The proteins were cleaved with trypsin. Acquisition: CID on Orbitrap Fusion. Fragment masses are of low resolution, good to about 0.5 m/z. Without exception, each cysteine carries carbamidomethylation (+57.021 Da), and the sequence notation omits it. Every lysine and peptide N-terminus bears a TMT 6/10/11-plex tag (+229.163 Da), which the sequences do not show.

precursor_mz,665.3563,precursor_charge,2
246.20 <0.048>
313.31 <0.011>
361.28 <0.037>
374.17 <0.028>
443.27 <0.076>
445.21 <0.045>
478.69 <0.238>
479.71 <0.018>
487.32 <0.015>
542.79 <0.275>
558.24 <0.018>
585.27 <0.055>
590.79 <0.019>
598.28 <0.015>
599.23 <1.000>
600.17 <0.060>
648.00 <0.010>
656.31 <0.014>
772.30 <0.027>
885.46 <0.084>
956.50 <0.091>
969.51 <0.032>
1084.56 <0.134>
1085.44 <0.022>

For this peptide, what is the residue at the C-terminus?
N = asparagine.

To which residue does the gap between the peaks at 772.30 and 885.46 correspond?
For a gap of 113.16, the match is leucine or isoleucine (L/I), with residue mass 113.08.

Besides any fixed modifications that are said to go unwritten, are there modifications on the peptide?
No, none.

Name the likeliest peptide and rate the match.
MPENALAQIN [confident, 99%]

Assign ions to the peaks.
246.20 is y2 +IN | 374.17 is y3 +Q | 445.21 is y4 +A | 969.51 is y9 | 361.28 is b1 +M | 772.30 is b5 | 885.46 is b6 +L | 956.50 is b7 +A | 1084.56 is b8 +Q | 1085.44 is b8 13C

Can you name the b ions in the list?
b1, b5, b6, b7 and b8.

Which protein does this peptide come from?
Nucleolar protein 56 (PAPYR_10545, A0ABQ8UBD6), residues 868 to 877.

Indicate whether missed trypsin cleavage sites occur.
None present.